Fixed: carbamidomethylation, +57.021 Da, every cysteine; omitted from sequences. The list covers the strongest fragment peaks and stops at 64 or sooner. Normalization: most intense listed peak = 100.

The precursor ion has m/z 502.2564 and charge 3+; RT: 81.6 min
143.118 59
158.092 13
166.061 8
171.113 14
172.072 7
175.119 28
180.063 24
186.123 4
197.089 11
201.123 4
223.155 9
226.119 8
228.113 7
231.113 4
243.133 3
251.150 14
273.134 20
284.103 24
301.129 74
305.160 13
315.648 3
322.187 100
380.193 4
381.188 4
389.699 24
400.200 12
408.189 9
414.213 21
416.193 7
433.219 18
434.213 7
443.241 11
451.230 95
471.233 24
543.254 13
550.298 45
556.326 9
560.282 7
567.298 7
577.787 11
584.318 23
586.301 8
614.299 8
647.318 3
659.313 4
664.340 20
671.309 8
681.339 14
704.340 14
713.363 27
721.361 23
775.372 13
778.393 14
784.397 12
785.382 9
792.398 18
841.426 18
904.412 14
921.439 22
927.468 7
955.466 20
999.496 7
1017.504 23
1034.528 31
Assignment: AVYHLEAGNVEFR 0.99
Mods: none
Calculated mass: 1503.7470 Da
Error: +0.2 ppm
Matched intensity: 81%
Precursor neutral mass: 1503.747 Da
Annotated peaks:
143.118 59 a2
158.092 13 y1-NH3
166.061 8 ?
171.113 14 b2
172.072 7 int. GN
175.119 28 y1
180.063 24 ?
186.123 4 ?
197.089 11 ?
201.123 4 ?
223.155 9 int. HL-CO
226.119 8 y3++
228.113 7 ?
231.113 4 ?
243.133 3 int. LE
251.150 14 int. HL
273.134 20 int. YH-CO
284.103 24 ?
301.129 74 int. YH
305.160 13 y2-NH3
315.648 3 ?
322.187 100 y2
380.193 4 int. HLE
381.188 4 ?
389.699 24 ?
400.200 12 int. VYH
408.189 9 ?
414.213 21 int. YHL
416.193 7 ?
433.219 18 y3-H2O
434.213 7 ?
443.241 11 a4
451.230 95 y3
471.233 24 b4
543.254 13 int. YHLE
550.298 45 y4
556.326 9 a5
560.282 7 ?
567.298 7 ?
577.787 11 y10-NH3++
584.318 23 b5
586.301 8 y10++
614.299 8 ?
647.318 3 y5-NH3
659.313 4 y11-NH3++
664.340 20 y5
671.309 8 ?
681.339 14 ?
704.340 14 y6-NH3
713.363 27 b6
721.361 23 y6
775.372 13 y7-NH3
778.393 14 ?
784.397 12 b7
785.382 9 ?
792.398 18 y7
841.426 18 b8
904.412 14 y8-NH3
921.439 22 y8
927.468 7 a9
955.466 20 b9
999.496 7 ?
1017.504 23 y9-NH3
1034.528 31 y9

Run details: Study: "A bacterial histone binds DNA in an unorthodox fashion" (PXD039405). Experimental condition: organism: Bdellovibrio bacteriovorus; material: cells; extract: whole cell extract; method: Q Exactive, HCD, 120 min gradient. Cleavage enzyme: trypsin. Fragmentation technique: HCD.